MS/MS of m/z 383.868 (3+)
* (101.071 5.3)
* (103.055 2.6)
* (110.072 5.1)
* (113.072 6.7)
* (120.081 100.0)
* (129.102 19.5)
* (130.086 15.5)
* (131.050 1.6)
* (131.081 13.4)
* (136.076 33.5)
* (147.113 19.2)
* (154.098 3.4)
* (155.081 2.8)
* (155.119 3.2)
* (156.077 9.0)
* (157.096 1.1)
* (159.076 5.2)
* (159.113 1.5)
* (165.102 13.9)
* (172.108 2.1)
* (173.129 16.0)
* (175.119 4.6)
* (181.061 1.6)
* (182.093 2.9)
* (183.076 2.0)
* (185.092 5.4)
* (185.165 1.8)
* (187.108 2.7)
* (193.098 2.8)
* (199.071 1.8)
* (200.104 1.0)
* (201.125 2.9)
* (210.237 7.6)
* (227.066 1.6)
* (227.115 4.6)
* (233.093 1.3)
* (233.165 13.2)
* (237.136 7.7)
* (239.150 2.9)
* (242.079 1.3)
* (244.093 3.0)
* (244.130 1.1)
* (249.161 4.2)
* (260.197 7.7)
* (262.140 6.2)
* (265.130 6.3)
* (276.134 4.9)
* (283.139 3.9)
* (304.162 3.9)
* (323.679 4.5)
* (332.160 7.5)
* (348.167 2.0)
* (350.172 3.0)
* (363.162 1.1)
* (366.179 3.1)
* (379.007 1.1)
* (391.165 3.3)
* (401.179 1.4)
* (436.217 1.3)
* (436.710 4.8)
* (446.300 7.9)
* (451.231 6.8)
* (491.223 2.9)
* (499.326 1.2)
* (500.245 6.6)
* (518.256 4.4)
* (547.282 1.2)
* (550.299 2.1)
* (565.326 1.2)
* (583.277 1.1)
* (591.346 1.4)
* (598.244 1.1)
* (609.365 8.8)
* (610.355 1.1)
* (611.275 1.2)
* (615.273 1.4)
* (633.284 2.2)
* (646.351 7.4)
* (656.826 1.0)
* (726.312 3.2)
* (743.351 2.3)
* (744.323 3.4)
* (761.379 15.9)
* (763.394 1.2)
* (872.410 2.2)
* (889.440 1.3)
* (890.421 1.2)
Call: LFQDVREDK
Probability correct: 0.99
Elemental formula: C50H80N14O17 | Calculated monoisotopic mass: 1148.5826 Da | Intensity explained: 45% | Cleavages seen: 6 of 8 | Observed mass: 1148.582 Da | Stretches of unproven order: L1-F2, R6-E7
Ion assignments:
147.113: y1
262.140: y2
547.282: y4
646.351: y5
323.679: y5²⁺
761.379: y6
889.440: y7
129.102: y1-H2O
130.086: y1-NH3
244.130: y2-H2O
872.410: y7-NH3
436.710: y7-NH3²⁺
436.217: b7-NH3²⁺
233.165: a2
391.165: FQD internal
401.179: RED internal
500.245: DVRE internal
101.071: Imm-Q
120.081: Imm-F

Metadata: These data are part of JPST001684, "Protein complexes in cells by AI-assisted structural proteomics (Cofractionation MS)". The sample derives from Bacillus subtilis subsp. subtilis str. 168. Experimental condition: strain: 168. Digestion protease: trypsin. Tandem mass spectra were obtained on Q Exactive.